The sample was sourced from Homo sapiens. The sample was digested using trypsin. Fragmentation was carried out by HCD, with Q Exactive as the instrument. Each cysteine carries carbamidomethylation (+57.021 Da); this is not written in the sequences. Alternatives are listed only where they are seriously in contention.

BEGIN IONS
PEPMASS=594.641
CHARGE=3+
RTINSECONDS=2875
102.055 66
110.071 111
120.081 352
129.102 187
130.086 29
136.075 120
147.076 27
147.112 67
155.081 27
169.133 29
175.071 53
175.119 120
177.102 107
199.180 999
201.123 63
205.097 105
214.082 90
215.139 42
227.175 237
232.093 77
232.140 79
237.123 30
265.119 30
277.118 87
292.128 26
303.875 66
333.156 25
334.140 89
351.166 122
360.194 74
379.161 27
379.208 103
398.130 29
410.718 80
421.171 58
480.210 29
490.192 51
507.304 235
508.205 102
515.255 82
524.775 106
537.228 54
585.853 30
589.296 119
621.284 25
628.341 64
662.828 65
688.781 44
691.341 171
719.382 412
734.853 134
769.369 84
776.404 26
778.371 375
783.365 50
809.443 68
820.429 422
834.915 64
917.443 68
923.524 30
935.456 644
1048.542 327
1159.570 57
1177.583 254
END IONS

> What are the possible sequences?
LLSSGFEIDTPDKFGR
Chance of being right: 99%

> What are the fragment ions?
102.055: E immonium | 120.081: F immonium | 147.076: internal SS-CO | 175.071: internal SS | 175.119: y1 | 177.102: internal GF-CO | 199.180: a2 | 201.123: internal LS | 205.097: internal GF | 214.082: internal SSG-H2O | 227.175: b2 | 232.093: internal SSG | 232.140: y2 | 277.118: internal FE | 292.128: internal SGF | 334.140: internal GFE | 360.194: y6++ | 379.161: internal SSGF | 379.208: y3 | 410.718: y7++ | 421.171: internal SGFE | 507.304: y4 | 524.775: y9++ | 589.296: y10++ | 662.828: y11++ | 691.341: y12++ | 719.382: y6 | 734.853: y13++ | 769.369: y14-H2O++ | 778.371: y14++ | 820.429: y7 | 834.915: y15++ | 917.443: y8-H2O | 935.456: y8 | 1048.542: y9 | 1159.570: y10-H2O | 1177.583: y10

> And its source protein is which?
Serine/threonine-protein phosphatase 6 regulatory ankyrin repeat subunit B (ANKRD44, Q8N8A2), residues 391 to 406.

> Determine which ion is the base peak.
The signal at m/z 199.180 is annotated a2: the first 2 residues (LL), charge 1+, minus CO.